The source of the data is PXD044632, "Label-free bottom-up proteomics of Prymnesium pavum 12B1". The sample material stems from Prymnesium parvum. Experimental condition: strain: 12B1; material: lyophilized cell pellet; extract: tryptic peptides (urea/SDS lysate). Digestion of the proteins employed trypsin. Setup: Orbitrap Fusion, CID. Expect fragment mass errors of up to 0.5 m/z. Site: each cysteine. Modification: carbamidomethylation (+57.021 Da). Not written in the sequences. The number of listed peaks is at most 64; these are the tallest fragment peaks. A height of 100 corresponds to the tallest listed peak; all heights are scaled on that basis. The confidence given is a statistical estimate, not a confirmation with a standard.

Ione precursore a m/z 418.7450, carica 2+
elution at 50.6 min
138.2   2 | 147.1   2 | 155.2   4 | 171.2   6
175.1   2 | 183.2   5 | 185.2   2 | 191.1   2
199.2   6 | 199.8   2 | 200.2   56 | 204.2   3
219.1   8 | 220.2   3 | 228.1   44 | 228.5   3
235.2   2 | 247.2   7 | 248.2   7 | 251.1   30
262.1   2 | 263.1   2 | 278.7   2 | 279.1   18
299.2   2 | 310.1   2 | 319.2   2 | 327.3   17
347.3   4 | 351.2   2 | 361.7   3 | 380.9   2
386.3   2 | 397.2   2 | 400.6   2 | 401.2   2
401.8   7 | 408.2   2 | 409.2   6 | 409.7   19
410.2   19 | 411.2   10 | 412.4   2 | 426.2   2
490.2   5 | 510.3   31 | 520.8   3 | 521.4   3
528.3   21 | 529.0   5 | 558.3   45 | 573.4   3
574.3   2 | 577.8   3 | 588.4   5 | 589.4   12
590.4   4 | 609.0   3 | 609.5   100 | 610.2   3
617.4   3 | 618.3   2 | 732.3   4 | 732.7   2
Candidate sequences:
  NLVYLSK [near certain, 98%]
Modifications: none
Share of listed intensity explained: 48%
Backbone bonds with an ion: 4 of 6
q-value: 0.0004
Protein match: UDP-glucose 6-dehydrogenase (AB1Y20_010928, A0AB34IPW3)
Organism: Prymnesium parvum
Fragment annotation:
ion	m/z
y1	147.1
a2	200.2
b2	228.1
a3	299.2
b3-NH3	310.1
b3	327.3
y3	347.3
precursor-H2O++	409.7
b4	490.2
y4	510.3
y5	609.5